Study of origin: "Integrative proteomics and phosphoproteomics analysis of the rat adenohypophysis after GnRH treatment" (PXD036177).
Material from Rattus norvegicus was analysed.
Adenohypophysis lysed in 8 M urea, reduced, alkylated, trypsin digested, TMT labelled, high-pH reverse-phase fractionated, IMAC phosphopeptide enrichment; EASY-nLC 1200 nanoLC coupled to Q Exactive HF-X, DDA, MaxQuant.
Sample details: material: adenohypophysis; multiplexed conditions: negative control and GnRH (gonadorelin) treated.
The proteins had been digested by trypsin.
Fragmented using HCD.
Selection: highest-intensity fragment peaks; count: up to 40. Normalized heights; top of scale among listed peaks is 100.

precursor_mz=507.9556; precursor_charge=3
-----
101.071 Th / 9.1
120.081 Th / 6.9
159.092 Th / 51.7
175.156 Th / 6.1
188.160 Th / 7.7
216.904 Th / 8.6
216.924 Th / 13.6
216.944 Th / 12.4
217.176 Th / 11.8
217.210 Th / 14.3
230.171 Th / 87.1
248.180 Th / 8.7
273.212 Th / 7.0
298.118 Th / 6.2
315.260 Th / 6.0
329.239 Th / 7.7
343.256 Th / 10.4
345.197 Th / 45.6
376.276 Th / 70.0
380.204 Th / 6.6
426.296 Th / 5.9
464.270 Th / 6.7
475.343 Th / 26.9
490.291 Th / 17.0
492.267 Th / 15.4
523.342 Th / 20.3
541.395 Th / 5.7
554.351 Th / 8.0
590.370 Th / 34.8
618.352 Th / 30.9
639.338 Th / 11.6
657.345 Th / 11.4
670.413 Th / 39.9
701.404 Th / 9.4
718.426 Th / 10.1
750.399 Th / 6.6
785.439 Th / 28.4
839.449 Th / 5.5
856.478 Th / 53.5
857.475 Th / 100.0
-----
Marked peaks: y1 +K(+229.16) 376.276, y2 +V 475.343, y3 +D 590.370, y4 +Q 718.426, b1 +(+229.16)-I 343.256, b2 +M(+15.99) 490.291, b3 +Q 618.352, y4-NH3 701.404, b3-CH4SO 554.351, a1 315.260, immonium Q 101.071, immonium W 159.092, tag ion 230.171
Possible identities:
* (+229.16)-IM(+15.99)QWQDVK(+229.16) | firm, 99%
Modified residues: a TMT 6/10/11-plex tag on the N-terminus, oxidation on M2 and a TMT 6/10/11-plex tag on K8 | Chemical formula: C63[13C]8H114N14[15N]2O18S | Precursor error: +1.5 ppm | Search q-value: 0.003 | Precursor neutral mass: 1520.845 Da | Order not fixed by the main ion series: none